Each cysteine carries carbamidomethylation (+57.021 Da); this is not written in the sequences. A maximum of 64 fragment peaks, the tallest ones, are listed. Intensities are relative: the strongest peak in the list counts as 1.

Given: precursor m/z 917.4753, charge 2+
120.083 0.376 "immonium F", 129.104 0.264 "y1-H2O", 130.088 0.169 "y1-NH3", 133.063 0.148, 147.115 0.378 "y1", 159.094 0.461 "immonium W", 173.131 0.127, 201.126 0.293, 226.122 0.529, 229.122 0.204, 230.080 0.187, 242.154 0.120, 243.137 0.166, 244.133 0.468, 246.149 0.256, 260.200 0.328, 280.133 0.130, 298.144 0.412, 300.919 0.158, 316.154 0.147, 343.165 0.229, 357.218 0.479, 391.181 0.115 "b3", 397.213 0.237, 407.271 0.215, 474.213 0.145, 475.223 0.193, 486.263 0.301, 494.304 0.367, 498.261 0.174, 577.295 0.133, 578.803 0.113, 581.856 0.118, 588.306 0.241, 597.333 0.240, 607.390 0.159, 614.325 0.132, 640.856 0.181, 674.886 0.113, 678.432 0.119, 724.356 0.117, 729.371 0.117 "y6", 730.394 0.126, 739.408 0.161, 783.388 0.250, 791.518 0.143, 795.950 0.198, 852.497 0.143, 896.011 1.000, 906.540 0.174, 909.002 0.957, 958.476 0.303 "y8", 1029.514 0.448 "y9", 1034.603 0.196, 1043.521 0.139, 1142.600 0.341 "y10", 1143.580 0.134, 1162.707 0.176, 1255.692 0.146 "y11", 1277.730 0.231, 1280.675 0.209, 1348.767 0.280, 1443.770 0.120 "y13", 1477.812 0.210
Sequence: FGWSTLLATQSFSNFK (highly likely)
Modified residues: none; Calculated mass: 1832.9097 Da; Error: +14.3 ppm; Intensity explained: 21%; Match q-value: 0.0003; Order not shown by the fragments: F1-W3, S4-T5, T9-Q10, S11-F15

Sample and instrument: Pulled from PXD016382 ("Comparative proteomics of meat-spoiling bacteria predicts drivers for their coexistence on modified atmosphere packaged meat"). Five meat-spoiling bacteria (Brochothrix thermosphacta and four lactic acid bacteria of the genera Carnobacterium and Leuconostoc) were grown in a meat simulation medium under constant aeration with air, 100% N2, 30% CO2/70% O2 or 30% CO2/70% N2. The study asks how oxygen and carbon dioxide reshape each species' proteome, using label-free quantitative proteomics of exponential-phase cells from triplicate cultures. Conditions of this sample: material: bacterial cells; medium: meat simulation medium; time: exponential growth phase. Proteolysis: trypsin. Precursors were fragmented using HCD; instrument: Q Exactive HF-X.